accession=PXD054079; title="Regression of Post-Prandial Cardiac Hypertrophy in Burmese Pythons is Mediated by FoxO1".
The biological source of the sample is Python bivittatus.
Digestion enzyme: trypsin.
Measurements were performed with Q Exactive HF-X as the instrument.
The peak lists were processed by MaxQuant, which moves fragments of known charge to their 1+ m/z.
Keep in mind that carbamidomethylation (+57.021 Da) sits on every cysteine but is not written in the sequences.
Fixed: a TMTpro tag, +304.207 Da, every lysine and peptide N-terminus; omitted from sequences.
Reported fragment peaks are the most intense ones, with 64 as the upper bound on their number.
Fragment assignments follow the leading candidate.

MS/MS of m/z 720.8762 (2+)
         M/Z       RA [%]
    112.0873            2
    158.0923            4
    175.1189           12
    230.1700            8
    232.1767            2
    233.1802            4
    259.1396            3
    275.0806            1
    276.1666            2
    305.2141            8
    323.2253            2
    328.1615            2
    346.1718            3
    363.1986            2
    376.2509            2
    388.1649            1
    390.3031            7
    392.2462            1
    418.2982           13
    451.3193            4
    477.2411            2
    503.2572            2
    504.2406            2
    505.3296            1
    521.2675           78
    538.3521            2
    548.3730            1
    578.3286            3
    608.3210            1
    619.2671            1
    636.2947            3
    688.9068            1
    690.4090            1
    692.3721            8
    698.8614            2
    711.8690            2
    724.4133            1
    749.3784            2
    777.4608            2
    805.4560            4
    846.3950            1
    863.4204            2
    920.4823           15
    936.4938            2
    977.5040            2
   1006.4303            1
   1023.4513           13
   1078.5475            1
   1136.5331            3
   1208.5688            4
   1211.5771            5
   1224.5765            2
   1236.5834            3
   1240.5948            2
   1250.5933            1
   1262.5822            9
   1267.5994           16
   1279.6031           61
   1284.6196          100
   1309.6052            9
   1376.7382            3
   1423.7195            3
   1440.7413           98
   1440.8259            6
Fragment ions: 175.1189: y1+ +R | 276.1666: y2+ +T | 363.1986: y3+ +S | 521.2675: y5+ +GT | 636.2947: y6+ +D | 749.3784: y7+ +I | 863.4204: y8+ +N | 1023.4513: y9+ +C | 418.2982: b1+ +I | 578.3286: b2+ +C | 692.3721: b3+ +N | 805.4560: b4+ +I | 920.4823: b5+ +D | 977.5040: b6+ +G | 1078.5475: b7+ +T | 158.0923: y1-NH3+ | 259.1396: y2-NH3+ | 346.1718: y3-NH3+ | 503.2572: y5-H2O+ | 504.2406: y5-NH3+ | 619.2671: y6-NH3+ | 846.3950: y8-NH3+ | 1006.4303: y9-NH3+ | 390.3031: a1+ | 777.4608: a4+ | 711.8690: parent-H2O++ | 1440.7413: parent+ | 388.1649: CNI internal | 112.0873: imm(R-NH3) | 305.2141: intact tag
Interpretation: ICNIDGTSTR
Confidence: 99%
Also possible: n/a
Modified residues: only the fixed ones | Molecular formula: C52[13C]7H102N16[15N]2O21S | Monoisotopic mass: 1439.7363 Da | Bonds covered: 9 of 9 | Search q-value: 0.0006 | From protein: Ras-related protein R-Ras (RRAS, A0A9F2MXQ5) | Protein positions: 52-61 | Species: Python bivittatus | Measured neutral mass: 1439.738 Da | Order not fixed by the main ion series: none